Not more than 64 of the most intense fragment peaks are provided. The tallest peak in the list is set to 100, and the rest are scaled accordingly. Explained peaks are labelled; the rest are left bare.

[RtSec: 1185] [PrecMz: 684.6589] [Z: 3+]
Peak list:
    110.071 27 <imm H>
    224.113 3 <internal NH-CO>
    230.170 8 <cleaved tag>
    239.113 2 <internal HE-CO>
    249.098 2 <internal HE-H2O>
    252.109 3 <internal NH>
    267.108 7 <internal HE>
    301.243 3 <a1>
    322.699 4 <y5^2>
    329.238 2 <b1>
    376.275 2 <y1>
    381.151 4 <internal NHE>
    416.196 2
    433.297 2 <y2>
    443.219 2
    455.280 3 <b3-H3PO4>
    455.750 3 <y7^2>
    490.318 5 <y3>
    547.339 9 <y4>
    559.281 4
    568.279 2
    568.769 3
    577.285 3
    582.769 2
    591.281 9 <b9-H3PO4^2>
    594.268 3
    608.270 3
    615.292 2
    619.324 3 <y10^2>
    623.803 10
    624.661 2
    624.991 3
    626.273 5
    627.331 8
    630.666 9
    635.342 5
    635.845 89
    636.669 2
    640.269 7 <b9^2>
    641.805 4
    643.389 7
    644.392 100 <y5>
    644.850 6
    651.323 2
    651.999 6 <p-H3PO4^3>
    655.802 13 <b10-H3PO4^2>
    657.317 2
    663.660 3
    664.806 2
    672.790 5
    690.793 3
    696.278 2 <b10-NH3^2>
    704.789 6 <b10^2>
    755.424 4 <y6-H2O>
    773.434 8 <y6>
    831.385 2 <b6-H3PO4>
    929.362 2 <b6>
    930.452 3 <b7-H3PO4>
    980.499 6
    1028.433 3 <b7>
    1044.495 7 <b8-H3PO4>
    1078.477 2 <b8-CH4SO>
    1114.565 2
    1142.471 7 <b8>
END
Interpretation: [TMT6plex]-VGS[Phospho]M[Oxidation]DNVNHEPGGGK[TMT6plex]
Confidence: 99%
Mods: a TMT 6/10/11-plex tag on the N-terminus, phosphorylation on S3, oxidation on M4 and a TMT 6/10/11-plex tag on K15 | Molecular formula: C76[13C]8H137N22[15N]2O31PS | Bond coverage: 11 of 14 | Protein match: Uncharacterized protein isoform X1 (LOC100001114, A0AC58ISR3) | Location: 1155-1169 | Precursor neutral mass: 2050.955 Da

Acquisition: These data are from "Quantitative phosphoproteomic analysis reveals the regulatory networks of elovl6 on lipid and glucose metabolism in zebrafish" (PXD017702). The sample material stems from Danio rerio. Sample details: material: liver; extract: IMAC phosphopeptide enrichment; tmt mix: wild type and elovl6 knockout livers. The proteins had been digested by trypsin. The instrument was Q Exactive Plus, and the fragmentation method was HCD.